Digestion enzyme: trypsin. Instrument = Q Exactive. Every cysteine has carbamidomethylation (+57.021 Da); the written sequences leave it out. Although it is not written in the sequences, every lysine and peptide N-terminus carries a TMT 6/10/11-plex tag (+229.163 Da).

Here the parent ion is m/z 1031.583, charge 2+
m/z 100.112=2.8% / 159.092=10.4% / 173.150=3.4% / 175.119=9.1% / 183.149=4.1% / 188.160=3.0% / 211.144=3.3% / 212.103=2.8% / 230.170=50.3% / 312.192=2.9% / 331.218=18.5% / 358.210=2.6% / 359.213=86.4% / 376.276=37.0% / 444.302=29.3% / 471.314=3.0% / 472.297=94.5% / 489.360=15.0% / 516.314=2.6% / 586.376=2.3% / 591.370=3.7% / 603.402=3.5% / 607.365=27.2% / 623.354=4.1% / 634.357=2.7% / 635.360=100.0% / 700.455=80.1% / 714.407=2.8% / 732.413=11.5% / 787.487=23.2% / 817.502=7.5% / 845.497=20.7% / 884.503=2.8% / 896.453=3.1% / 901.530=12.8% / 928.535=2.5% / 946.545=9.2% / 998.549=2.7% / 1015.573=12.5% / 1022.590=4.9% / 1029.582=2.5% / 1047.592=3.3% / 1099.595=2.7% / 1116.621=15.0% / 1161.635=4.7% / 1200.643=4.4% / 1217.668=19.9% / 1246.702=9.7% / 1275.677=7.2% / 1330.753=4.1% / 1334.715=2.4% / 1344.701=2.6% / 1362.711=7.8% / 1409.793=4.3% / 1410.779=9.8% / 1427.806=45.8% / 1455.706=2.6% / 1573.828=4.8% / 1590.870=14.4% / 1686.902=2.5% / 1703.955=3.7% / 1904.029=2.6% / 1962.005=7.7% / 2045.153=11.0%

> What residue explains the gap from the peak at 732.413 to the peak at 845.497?
The spacing of 113.084 matches leucine or isoleucine (L/I), whose residue mass is 113.084.

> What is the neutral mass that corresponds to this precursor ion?
The neutral mass is 2061.151 Da, from (m/z − 1.00728) × 2.

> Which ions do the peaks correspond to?
* 635.360 = b3
* 472.297 = b2
* 359.213 = b1
* 700.455 = y4
* 230.170 = whole tag
* 1427.806 = y11
* 376.276 = y1
* 444.302 = a2
* 607.365 = a3
* 787.487 = y5
* 845.497 = b5
* 1217.668 = y9
* 331.218 = a1
* 489.360 = y2
* 1116.621 = y8
* 1590.870 = y12
* 901.530 = y6
* 1015.573 = y7
* 732.413 = b4
* 1410.779 = y11-NH3
* 946.545 = b6
* 1362.711 = b10
* 817.502 = a5
* 1275.677 = b9
* 1161.635 = b8
* 1200.643 = y9-NH3
* 1409.793 = y11-H2O
* 1330.753 = y10
* 183.149 = int(PI-CO)
* 1703.955 = y13
* 603.402 = y3
* 1047.592 = b7
* 211.144 = int(PI)
* 312.192 = int(PIT)
* 714.407 = y11 2+
* 884.503 = y6-NH3
* 212.103 = int(PN)
* 1099.595 = y8-NH3
* 998.549 = y7-NH3
* 1344.701 = b10-H2O
* 928.535 = b6-H2O
* 1686.902 = b13
* 1029.582 = b7-H2O
* 1334.715 = a10
* 586.376 = y3-NH3

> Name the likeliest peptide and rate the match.
EIYPITTNNSPNLK [0.99]